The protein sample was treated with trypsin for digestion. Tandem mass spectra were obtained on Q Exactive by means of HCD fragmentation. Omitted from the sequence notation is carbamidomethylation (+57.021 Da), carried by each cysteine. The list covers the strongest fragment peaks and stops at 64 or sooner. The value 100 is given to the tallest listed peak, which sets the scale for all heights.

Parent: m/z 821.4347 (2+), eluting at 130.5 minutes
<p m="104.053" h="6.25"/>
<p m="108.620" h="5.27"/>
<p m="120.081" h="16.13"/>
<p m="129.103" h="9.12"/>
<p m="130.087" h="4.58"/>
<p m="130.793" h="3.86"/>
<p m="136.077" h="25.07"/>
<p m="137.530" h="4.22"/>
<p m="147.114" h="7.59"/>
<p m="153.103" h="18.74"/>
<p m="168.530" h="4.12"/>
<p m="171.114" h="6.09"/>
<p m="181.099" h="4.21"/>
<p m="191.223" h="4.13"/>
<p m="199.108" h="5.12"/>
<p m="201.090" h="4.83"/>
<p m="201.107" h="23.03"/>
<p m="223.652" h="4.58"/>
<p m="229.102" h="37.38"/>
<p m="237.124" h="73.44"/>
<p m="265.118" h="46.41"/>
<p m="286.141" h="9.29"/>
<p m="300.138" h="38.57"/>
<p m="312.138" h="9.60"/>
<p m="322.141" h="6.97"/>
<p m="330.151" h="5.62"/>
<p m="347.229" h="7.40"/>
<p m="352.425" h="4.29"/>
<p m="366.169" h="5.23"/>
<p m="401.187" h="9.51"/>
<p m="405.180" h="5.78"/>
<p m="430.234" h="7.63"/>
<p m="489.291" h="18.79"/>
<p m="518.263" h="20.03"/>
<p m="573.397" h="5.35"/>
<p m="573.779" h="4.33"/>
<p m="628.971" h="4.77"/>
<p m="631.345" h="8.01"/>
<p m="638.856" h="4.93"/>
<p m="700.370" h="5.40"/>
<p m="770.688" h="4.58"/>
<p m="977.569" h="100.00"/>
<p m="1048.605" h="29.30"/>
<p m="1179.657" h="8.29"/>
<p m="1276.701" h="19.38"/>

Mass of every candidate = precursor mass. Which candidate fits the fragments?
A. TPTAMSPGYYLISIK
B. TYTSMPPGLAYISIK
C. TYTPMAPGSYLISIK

TYTPMAPGSYLISIK, listed as C. Count of matched b and y ions: 4 for A, 6 for B and 11 for C.

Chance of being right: 99%
Interpreted peaks:
Imm-M: 104.053
y1-H2O: 129.103
y1-NH3: 130.087
Imm-Y: 136.077
y1: 147.114
int TP-CO: 171.114
int TP-H2O: 181.099
int TP: 199.108
int PM-CO: 201.107
int PM: 229.102
a2: 237.124
b2: 265.118
int PMA: 300.138
int TPM-H2O: 312.138
int TPM: 330.151
y3: 347.229
b3: 366.169
int TPMA: 401.187
int PGSY: 405.180
y9++: 489.291
int PGSYL: 518.263
y5: 573.397
int PGSYLI: 631.345
y12++: 638.856
y9: 977.569
y10: 1048.605
y11: 1179.657
y12: 1276.701